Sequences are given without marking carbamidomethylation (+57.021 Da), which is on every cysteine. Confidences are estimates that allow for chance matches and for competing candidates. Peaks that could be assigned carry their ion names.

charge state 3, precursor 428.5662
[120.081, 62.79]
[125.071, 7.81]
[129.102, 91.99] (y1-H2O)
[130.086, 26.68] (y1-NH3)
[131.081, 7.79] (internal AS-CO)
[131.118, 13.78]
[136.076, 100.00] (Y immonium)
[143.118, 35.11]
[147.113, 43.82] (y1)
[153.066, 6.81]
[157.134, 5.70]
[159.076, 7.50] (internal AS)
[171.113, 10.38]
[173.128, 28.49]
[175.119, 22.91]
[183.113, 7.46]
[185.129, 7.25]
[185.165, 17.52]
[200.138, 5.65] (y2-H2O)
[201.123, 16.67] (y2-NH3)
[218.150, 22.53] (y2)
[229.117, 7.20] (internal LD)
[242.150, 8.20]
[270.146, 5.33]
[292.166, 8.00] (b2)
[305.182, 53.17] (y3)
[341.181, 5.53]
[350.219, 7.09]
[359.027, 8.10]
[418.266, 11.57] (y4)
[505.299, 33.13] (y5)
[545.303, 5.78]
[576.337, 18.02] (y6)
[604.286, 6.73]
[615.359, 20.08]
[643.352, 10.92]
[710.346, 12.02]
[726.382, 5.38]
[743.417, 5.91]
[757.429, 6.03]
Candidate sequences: {"YKLDSTASISAK": "almost certain, 99%"}
PTMs: none
Formula: C56H94N14O20
Mass error: -0.1 ppm
Intensity explained: 58%
Cleavages seen: 7 of 11
Source protein: Non-selective voltage-gated ion channel VDAC2 (VDAC2, A0A8V0ZPZ5)
Protein positions: 276-287
Taxon: Gallus gallus
Neutral mass: 1282.677 Da
Order not shown by the fragments: Y1-K2, L3-T6

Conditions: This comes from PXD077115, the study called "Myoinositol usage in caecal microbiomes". Material from Gallus gallus was analysed. Culture cell pellets washed in PBS, lysed in SDS buffer, SDS-PAGE with in-gel trypsin digestion, C18 stage-tip cleanup; label-free LC-MS/MS on Orbitrap; protein-SIP analysis with Sipros4. Sample conditions: material: enrichment culture cell pellet from caecal digesta; treatment: 13C-labelled myo-inositol, 1 mM; dose: 1 mM; time: 8 hour incubation; medium: anaerobic minimal medium, 39 °C. Proteins were digested with trypsin. MS instrument: Q Exactive HF | fragmentation: HCD.